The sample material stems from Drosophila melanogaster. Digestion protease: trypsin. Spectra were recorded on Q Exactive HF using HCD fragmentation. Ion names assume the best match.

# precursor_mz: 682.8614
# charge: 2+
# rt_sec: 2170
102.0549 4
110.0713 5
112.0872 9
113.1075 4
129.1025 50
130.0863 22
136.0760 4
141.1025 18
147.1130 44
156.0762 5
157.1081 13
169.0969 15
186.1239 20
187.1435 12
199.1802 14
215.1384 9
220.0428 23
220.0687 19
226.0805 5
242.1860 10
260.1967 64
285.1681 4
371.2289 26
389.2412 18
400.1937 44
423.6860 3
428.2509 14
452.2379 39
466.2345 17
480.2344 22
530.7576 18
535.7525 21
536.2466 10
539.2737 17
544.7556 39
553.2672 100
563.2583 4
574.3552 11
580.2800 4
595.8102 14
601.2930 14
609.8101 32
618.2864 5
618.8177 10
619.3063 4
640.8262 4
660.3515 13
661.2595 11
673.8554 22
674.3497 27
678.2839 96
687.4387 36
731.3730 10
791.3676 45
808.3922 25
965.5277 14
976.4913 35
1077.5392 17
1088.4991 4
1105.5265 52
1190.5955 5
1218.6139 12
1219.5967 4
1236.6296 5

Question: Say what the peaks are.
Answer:
102.0549,imm. E
112.0872,imm. R-17
129.1025,y1-18
130.0863,y1-17
136.0760,imm. Y
147.1130,y1
242.1860,y2-18
260.1967,y2
285.1681,b2
371.2289,y3-18
389.2412,y3
400.1937,b3
428.2509,internal LK(cam)E
480.2344,b7-17(2+)
544.7556,b8-17(2+)
553.2672,b8(2+)
563.2583,b4
574.3552,y4
595.8102,y9-18(2+)
601.2930,b9-17(2+)
609.8101,b9(2+)
661.2595,b5-17
673.8554,precursor-18(2+)
674.3497,precursor-17(2+)
678.2839,b5
687.4387,y5
791.3676,b6
965.5277,y7
976.4913,b7
1077.5392,a8
1088.4991,b8-17
1105.5265,b8
1190.5955,y9-18
1218.6139,b9

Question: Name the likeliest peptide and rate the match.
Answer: RQDYDLK(cam)ELK 90%